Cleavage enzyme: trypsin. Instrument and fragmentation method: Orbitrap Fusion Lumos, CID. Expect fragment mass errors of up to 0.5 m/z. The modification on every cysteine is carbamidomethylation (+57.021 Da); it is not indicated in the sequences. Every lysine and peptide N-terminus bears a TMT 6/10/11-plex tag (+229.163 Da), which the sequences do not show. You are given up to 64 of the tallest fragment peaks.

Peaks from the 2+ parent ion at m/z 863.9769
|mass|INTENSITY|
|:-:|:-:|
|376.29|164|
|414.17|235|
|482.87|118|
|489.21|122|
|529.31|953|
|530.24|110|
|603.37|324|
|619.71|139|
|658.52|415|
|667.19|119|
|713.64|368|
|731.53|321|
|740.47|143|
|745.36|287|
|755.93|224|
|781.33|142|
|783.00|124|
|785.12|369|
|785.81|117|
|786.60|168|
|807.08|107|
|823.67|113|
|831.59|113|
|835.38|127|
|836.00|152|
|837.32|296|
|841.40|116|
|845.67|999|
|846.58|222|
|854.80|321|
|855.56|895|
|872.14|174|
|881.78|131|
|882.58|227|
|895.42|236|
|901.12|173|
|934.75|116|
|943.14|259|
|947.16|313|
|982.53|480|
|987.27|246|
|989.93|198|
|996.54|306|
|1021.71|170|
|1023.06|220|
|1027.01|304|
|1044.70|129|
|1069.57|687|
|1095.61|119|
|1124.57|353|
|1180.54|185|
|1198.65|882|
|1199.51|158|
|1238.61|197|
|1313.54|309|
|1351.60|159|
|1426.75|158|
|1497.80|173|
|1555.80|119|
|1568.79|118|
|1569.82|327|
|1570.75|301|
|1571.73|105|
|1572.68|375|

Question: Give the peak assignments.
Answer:
- 376.29: y(1) +K
- 603.37: y(3) +NL
- 731.53: y(4) +Q
- 845.67: y(5) +N
- 982.53: y(6) +H
- 1069.57: y(7) +S
- 1198.65: y(8) +E
- 1313.54: y(9) +D
- 1426.75: y(10) +L
- 414.17: b(2) +AL
- 529.31: b(3) +D
- 658.52: b(4) +E
- 745.36: b(5) +S
- 882.58: b(6) +H
- 996.54: b(7) +N
- 1124.57: b(8) +Q
- 1238.61: b(9) +N
- 1351.60: b(10) +L
- 854.80: p-18^2
- 530.24: b(3) iso1
- 846.58: y(5) iso1
- 1199.51: y(8) iso1

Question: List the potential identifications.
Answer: ALDESHNQNLK, probability 99%

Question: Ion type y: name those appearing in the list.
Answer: y1, y3, y4, y5, y6, y7, y8, y9 and y10.